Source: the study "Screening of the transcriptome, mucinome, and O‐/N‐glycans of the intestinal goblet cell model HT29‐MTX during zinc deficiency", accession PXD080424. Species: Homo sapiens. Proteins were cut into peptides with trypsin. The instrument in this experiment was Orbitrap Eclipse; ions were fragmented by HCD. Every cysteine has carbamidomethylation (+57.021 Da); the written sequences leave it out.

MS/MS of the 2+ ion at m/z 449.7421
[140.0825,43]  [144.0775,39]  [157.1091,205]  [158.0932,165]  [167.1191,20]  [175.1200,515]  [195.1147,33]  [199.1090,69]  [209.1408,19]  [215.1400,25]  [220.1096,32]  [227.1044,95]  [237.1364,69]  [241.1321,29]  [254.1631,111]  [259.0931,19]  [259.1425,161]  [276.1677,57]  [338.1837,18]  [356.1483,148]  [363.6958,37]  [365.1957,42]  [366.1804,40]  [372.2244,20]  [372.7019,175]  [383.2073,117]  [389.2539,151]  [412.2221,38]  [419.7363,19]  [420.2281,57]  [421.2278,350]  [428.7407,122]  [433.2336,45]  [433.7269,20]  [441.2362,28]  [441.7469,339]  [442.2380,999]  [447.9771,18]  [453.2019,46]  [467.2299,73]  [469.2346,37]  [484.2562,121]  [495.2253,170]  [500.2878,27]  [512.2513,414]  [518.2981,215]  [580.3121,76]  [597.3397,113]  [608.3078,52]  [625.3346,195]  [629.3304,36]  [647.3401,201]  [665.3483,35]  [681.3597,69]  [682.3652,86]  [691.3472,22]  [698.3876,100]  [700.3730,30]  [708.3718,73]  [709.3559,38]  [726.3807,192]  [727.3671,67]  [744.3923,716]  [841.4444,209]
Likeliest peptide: not identified